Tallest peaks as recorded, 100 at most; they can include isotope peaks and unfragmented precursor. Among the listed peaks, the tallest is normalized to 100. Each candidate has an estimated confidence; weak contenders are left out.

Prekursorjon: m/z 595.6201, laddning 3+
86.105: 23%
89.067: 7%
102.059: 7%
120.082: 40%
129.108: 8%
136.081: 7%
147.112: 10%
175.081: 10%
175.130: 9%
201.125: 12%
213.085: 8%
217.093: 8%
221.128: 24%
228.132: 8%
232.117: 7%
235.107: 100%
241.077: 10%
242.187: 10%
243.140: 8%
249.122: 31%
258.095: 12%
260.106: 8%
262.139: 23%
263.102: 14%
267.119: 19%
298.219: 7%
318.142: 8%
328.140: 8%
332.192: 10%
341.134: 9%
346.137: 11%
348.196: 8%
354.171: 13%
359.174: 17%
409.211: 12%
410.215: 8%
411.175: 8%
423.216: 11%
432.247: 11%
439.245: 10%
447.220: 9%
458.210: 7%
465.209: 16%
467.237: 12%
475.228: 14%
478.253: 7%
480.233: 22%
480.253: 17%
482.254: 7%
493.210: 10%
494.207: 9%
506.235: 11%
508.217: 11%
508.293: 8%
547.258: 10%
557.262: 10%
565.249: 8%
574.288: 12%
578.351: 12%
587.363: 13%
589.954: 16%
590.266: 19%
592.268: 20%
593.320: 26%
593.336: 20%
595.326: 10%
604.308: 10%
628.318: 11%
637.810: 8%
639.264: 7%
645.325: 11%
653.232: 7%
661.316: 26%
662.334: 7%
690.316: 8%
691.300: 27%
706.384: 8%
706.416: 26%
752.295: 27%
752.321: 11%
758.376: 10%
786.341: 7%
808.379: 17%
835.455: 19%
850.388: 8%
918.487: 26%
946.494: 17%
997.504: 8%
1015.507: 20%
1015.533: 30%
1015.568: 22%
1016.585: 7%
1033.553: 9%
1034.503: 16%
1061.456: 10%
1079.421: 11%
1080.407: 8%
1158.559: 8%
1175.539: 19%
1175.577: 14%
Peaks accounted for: immonium F 120.082 | y1 147.112 | y4-NH3++ 232.117 | a2 235.107 | y2 262.139 | b2 263.102 | b3-H2O 346.137 | y3 409.211 | int(IAFD) 447.220 | y4 480.253 | b4-H2O 493.210 | precursor-NH3+++ 589.954 | b5-H2O 592.268 | y5 593.336 | y6 706.416 | b6-H2O 752.295 | y7 835.455 | y8 918.487 | y9 1015.533 | b9-H2O 1061.456 | y10-NH3 1158.559 | y10 1175.577
First choice: DFTFVC(+57.02)PT(-18.01)EIIAFDK
Chance of being right: 70%
Other contenders: DFT(-18.01)FVC(+57.02)PTEIIAFDK (confidence 20%); anything else (confidence 10%)
The fragments leave the site open.
Source protein: Alkyl hydroperoxide reductase C (ahpC, P21762)
Residues: 44-58
Species: Helicobacter pylori

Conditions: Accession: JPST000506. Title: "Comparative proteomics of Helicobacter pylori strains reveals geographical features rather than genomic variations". Recorded for this sample: organism: Helicobacter pylori. For digestion, trypsin was used.